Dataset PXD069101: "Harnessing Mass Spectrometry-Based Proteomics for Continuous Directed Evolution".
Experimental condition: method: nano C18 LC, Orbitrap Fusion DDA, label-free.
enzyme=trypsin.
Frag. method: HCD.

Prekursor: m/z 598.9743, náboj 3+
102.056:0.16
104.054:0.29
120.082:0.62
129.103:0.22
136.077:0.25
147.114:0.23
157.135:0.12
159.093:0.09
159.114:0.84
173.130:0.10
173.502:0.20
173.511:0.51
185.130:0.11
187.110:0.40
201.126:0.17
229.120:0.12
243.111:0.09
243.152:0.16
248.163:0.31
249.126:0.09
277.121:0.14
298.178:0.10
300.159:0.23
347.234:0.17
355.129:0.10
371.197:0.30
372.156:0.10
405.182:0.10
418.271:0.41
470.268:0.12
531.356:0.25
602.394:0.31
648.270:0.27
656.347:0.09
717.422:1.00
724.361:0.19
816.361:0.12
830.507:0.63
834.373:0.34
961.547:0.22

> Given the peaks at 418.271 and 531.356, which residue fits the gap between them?
The gap comes to 113.085. The residue that fits is leucine or isoleucine (L/I), residue mass 113.084.

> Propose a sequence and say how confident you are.
* SVFEQNEMIDAIAVTK [99%]

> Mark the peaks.
mz,ion
147.114,y_1
248.163,y_2
347.234,y_3
418.271,y_4
531.356,y_5
602.394,y_6
717.422,y_7
830.507,y_8
961.547,y_9
187.110,b_2
834.373,b_7
129.103,y_1-H2O
201.126,y_4-NH3^2
816.361,b_7-H2O
159.114,a_2
157.135,internal AI-CO
185.130,internal AI
229.120,internal ID
243.111,internal QN
249.126,internal FE-CO
277.121,internal FE
300.159,internal IDA
371.197,internal DAIA
372.156,internal EQN
405.182,internal FEQ
102.056,E immonium
104.054,M immonium
120.082,F immonium

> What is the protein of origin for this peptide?
Large ribosomal subunit protein uL3 (RPL3, P14126), residues 207 to 222.